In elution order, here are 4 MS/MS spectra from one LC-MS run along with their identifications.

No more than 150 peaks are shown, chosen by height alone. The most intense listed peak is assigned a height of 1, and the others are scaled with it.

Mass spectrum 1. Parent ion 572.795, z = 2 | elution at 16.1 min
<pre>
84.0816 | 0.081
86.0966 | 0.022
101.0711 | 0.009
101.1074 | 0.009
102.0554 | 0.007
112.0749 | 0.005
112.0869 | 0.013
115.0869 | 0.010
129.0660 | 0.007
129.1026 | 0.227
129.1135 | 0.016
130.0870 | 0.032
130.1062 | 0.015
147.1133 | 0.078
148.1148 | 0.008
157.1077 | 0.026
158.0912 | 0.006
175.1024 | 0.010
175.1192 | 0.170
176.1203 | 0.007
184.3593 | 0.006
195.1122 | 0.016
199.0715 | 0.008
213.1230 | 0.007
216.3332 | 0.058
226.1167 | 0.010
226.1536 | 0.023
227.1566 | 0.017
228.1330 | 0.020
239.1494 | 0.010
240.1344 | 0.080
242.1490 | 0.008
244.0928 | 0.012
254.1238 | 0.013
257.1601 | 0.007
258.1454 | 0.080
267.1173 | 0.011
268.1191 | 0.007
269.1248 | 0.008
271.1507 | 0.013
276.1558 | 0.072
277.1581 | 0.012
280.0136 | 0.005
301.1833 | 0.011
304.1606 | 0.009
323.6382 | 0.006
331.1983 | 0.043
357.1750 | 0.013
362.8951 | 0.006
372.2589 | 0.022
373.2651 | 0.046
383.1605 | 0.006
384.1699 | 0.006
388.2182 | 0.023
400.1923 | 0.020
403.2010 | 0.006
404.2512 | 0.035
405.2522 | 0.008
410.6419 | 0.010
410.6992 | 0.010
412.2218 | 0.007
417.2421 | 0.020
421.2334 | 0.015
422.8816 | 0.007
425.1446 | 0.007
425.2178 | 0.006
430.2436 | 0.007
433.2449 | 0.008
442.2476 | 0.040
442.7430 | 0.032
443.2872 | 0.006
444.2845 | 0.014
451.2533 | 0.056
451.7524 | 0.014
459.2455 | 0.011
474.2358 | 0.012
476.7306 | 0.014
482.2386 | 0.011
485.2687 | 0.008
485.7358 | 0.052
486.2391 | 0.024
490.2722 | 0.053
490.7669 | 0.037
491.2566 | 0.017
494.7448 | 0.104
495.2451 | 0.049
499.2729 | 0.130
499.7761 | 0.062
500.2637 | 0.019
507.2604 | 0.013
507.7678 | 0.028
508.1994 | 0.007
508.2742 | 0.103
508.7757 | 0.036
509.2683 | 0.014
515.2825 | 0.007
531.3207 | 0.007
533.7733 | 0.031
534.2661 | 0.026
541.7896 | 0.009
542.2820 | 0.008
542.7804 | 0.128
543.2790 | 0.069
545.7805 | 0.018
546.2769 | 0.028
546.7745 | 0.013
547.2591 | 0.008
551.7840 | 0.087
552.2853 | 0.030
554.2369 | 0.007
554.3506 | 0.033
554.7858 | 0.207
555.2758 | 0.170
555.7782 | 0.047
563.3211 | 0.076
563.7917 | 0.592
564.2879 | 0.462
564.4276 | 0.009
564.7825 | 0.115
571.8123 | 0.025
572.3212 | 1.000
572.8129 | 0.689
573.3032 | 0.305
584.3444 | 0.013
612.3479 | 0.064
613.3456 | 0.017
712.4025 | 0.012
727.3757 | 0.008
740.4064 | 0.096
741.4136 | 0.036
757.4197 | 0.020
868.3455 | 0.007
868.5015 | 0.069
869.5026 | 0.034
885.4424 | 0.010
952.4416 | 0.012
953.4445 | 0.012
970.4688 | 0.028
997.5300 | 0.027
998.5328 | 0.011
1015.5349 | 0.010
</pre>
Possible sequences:
- AGDRGDRLER | 0.95
Assignments:
86.0966 → imm(L/I)
101.0711 → a(2)
102.0554 → imm(E)
112.0869 → imm(R-NH3)
129.0660 → b(2)
129.1135 → imm(R)
157.1077 → y(1)-H2O
158.0912 → y(1)-NH3
175.1192 → y(1)
176.1203 → y(1) isotope
244.0928 → b(3)
304.1606 → y(2)
383.1605 → b(4)-NH3
400.1923 → b(4)
417.2421 → y(3)
442.2476 → y(7)-H2O^2+
442.7430 → y(7)-NH3^2+
451.2533 → y(7)^2+
451.7524 → y(7)^2+ isotope
476.7306 → b(9)-H2O^2+
485.7358 → b(9)^2+
486.2391 → b(9)^2+ isotope
554.2369 → b(6)-H2O
563.7917 → p-H2O^2+
564.2879 → p-H2O^2+ isotope
727.3757 → y(6)-H2O
953.4445 → b(9)-NH3
970.4688 → b(9)

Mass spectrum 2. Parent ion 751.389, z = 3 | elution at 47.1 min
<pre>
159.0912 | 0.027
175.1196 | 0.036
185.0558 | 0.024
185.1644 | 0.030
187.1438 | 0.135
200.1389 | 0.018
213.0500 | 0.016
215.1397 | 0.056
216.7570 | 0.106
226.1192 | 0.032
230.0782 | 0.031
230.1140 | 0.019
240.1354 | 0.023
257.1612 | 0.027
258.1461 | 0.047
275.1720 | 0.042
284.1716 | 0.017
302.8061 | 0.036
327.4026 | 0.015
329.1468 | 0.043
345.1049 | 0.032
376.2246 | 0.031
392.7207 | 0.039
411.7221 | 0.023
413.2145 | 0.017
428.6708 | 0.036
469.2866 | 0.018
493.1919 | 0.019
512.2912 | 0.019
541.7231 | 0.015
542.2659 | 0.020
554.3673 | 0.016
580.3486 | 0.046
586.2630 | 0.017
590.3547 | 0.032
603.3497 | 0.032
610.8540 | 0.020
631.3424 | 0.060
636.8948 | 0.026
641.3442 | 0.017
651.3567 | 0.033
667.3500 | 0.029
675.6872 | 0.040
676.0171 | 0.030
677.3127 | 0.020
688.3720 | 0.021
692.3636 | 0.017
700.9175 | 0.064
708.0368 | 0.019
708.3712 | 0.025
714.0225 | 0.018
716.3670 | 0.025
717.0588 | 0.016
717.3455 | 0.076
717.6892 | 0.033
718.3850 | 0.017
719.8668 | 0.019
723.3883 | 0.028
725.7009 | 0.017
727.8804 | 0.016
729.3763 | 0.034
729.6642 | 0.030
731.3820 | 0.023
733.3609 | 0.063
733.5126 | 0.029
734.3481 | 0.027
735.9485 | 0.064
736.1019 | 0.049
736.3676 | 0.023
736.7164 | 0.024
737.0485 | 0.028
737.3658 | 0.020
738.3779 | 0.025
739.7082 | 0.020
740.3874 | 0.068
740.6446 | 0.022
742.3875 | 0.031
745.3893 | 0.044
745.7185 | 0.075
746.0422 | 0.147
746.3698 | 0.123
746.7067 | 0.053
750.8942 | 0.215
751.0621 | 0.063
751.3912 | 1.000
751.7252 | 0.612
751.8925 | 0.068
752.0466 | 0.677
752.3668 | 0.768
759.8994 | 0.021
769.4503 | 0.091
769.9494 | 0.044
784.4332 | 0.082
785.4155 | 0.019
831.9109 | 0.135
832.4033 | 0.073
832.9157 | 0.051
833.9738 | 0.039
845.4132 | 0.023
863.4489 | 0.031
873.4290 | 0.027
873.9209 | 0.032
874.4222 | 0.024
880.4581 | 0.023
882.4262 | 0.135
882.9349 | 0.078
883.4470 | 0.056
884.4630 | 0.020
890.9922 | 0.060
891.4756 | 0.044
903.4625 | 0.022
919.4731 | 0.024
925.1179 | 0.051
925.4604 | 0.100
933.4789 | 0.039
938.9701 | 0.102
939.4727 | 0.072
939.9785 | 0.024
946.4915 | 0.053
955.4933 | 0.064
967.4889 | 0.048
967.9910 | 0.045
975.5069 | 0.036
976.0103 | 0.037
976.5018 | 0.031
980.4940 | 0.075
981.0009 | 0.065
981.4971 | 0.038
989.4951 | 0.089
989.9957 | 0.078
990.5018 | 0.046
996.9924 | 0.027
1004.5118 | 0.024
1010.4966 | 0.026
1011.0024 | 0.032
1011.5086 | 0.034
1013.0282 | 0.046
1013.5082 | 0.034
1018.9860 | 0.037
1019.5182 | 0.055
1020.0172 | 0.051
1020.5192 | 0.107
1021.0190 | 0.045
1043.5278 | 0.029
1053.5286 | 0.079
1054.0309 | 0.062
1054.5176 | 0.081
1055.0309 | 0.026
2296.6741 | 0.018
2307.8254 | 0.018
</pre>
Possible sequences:
- TIAEDNERYRLVSDTITQK | 0.90
Assignments:
187.1438 → a(2)
215.1397 → b(2)
257.1612 → y(2)-H2O
258.1461 → y(2)-NH3
275.1720 → y(2)
376.2246 → y(3)
590.3547 → y(5)
745.3893 → p-H2O^3+
745.7185 → p-NH3^3+
751.3912 → p^3+
751.7252 → p^3+ isotope
831.9109 → b(14)^2+
873.4290 → b(15)-H2O^2+
873.9209 → b(15)-NH3^2+
874.4222 → b(15)-NH3^2+ isotope
882.4262 → b(15)^2+
882.9349 → b(15)^2+ isotope
891.4756 → y(8)
919.4731 → y(15)^2+
938.9701 → b(16)^2+
939.4727 → b(16)^2+ isotope
939.9785 → b(16)^2+ 2nd isotope
980.4940 → b(17)-H2O^2+
981.0009 → b(17)-H2O^2+ isotope
981.4971 → b(17)-H2O^2+ 2nd isotope
989.4951 → b(17)^2+
989.9957 → b(17)^2+ isotope
990.5018 → b(17)^2+ 2nd isotope
1010.4966 → y(17)-H2O^2+
1011.0024 → y(17)-H2O^2+ isotope
1011.5086 → y(17)-H2O^2+ 2nd isotope
1019.5182 → y(17)^2+
1020.0172 → y(17)^2+ isotope
1020.5192 → y(17)^2+ 2nd isotope
1021.0190 → y(17)^2+ 3rd isotope
1053.5286 → b(18)^2+
1054.0309 → b(18)^2+ isotope

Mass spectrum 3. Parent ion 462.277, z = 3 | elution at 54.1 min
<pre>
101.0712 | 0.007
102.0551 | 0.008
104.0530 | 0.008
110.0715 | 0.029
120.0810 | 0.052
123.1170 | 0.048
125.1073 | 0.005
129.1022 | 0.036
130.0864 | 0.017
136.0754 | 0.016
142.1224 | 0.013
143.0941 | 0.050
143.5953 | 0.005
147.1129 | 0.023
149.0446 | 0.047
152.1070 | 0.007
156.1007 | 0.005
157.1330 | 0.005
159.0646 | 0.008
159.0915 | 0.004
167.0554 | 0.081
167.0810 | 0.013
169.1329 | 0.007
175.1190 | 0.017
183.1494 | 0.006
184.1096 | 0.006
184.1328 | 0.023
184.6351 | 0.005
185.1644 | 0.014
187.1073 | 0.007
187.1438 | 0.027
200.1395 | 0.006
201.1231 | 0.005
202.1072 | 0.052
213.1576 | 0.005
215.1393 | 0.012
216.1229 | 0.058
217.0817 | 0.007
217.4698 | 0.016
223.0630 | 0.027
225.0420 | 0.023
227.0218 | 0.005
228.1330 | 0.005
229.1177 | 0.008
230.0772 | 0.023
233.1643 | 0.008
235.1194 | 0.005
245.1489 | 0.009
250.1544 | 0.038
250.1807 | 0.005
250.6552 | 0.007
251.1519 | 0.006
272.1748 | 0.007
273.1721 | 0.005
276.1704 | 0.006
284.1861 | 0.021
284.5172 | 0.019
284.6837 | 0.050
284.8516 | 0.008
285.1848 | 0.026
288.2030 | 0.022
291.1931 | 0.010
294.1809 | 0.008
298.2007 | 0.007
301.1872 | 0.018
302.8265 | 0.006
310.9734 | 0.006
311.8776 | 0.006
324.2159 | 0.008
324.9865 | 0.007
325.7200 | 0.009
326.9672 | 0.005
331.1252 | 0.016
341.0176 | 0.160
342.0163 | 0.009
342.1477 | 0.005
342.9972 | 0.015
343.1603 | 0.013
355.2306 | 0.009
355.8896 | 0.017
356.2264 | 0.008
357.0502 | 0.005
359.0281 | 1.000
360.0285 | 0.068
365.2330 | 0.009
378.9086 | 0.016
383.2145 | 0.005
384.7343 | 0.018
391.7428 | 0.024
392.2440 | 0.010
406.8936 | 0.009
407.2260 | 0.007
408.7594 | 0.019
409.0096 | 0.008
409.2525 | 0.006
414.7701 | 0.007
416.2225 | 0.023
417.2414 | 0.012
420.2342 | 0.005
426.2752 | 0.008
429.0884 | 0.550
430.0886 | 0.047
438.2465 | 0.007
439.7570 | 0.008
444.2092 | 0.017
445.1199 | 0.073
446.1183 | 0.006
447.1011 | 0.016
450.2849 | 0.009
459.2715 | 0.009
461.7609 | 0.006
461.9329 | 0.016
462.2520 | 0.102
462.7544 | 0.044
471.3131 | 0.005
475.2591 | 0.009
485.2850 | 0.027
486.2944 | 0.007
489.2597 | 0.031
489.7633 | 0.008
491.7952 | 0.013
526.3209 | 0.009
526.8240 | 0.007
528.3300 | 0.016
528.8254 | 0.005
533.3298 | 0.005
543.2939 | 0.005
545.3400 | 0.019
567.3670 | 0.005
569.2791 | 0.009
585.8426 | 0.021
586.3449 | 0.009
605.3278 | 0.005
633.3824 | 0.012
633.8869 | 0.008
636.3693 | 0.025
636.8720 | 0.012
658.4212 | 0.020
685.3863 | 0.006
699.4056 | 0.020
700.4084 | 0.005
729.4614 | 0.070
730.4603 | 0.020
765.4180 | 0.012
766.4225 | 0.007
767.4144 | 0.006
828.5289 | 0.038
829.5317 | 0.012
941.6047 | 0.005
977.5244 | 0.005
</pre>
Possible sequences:
- LTDNLVALKEIR | 0.90
Assignments:
102.0551 → imm(E)
175.1190 → y(1)
187.1438 → a(2)
215.1393 → b(2)
273.1721 → y(4)^2+
288.2030 → y(2)
365.2330 → y(6)^2+
414.7701 → y(7)^2+
417.2414 → y(3)
444.2092 → b(4)
471.3131 → y(8)^2+
528.3300 → y(9)^2+
545.3400 → y(4)
585.8426 → y(10)^2+
586.3449 → y(10)^2+ isotope
636.3693 → y(11)^2+
636.8720 → y(11)^2+ isotope
658.4212 → y(5)
729.4614 → y(6)
730.4603 → y(6) isotope
828.5289 → y(7)
829.5317 → y(7) isotope
941.6047 → y(8)

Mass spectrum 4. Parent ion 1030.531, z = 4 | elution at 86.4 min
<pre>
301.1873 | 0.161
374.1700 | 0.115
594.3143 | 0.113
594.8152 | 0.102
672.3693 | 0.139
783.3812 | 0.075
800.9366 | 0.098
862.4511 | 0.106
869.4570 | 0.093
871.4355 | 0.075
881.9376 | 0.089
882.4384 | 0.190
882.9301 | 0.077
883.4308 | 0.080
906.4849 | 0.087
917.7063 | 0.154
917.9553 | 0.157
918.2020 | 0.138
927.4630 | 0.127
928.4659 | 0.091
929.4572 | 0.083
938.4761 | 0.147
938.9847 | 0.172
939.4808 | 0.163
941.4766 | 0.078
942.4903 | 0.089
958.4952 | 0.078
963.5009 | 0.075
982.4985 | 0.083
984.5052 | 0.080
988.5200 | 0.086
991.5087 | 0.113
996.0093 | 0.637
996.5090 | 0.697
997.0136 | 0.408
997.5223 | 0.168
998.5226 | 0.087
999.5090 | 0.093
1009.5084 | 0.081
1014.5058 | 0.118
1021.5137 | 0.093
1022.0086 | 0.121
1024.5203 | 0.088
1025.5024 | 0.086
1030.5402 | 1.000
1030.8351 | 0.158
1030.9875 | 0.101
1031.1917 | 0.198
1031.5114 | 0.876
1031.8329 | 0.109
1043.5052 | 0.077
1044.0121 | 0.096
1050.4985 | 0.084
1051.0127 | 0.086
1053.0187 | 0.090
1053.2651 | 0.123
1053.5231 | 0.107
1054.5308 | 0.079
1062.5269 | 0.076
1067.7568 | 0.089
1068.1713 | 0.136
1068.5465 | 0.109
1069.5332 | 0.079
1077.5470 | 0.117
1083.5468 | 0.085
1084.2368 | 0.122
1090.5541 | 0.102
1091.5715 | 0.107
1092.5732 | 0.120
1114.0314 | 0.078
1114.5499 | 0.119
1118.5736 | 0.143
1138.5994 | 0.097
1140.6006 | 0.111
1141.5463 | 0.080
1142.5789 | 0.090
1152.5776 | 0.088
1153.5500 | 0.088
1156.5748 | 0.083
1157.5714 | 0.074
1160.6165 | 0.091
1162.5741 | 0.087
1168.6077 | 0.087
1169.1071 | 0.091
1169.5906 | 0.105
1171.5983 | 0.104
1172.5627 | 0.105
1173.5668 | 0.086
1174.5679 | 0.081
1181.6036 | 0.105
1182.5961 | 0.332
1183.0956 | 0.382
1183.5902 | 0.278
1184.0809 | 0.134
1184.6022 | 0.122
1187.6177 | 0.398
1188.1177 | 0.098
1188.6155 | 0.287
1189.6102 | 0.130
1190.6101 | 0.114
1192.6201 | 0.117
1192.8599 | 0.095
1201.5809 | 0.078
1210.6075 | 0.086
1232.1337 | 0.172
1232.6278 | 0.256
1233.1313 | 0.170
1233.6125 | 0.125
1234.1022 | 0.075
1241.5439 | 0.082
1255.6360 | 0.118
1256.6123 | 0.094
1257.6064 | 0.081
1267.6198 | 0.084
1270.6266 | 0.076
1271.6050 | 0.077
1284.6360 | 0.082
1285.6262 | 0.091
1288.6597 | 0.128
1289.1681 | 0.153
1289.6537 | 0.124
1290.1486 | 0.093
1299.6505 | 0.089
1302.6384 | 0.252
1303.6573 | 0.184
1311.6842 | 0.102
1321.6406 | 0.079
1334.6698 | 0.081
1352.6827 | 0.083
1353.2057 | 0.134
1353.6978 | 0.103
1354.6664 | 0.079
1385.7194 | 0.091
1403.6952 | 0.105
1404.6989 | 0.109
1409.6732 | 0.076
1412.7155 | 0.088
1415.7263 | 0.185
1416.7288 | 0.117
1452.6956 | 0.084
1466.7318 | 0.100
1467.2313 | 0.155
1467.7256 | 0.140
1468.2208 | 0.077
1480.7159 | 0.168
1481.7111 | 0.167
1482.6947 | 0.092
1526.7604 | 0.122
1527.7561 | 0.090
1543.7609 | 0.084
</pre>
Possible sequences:
- NQIERLTRPGSSYFNLNPFEVLQIDPEVTDEEIKK | 0.90
Assignments:
374.1700 → int PFE
594.3143 → y(10)^2+
594.8152 → y(10)^2+ isotope
862.4511 → y(7)
869.4570 → y(15)-H2O^2+
882.4384 → b(15)^2+
927.4630 → y(23)^3+
996.0093 → b(17)^2+
996.5090 → b(17)^2+ isotope
997.0136 → b(17)^2+ 2nd isotope
997.5223 → b(17)^2+ 3rd isotope
1090.5541 → y(9)
1091.5715 → b(9)-NH3
1092.5732 → b(9)-NH3 isotope
1169.5906 → y(10)-H2O
1182.5961 → b(20)^2+
1183.0956 → b(20)^2+ isotope
1183.5902 → b(20)^2+ 2nd isotope
1187.6177 → y(10)
1188.6155 → y(10) isotope
1189.6102 → y(10) 2nd isotope
1190.6101 → y(10) 3rd isotope
1201.5809 → b(31)^3+
1232.1337 → b(21)^2+
1232.6278 → b(21)^2+ isotope
1233.1313 → b(21)^2+ 2nd isotope
1284.6360 → y(11)-H2O
1285.6262 → y(11)-NH3
1288.6597 → b(22)^2+
1289.1681 → b(22)^2+ isotope
1302.6384 → y(11)
1352.6827 → b(23)^2+
1415.7263 → y(12)
1416.7288 → y(12) isotope
1466.7318 → b(25)^2+
1467.2313 → b(25)^2+ isotope
1467.7256 → b(25)^2+ 2nd isotope
1468.2208 → b(25)^2+ 3rd isotope
1526.7604 → y(13)-NH3
1527.7561 → y(13)-NH3 isotope
1543.7609 → y(13)

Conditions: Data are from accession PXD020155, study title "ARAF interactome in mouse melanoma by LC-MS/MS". Sample origin: Mus musculus. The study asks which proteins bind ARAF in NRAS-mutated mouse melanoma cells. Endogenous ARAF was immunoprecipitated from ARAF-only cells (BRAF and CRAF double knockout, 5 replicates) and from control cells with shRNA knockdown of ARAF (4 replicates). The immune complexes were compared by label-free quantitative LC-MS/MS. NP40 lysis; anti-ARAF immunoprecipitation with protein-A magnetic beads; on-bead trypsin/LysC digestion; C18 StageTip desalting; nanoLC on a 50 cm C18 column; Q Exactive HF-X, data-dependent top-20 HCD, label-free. Sample conditions: strain: NRAS-mutated mouse melanoma cells; material: cultured melanoma cells; medium: HAM F-12 with 10% fetal bovine serum; extract: anti-ARAF immunoprecipitation, on-bead tryptic digest. Proteolysis: trypsin. These are HCD spectra acquired on Q Exactive HF-X.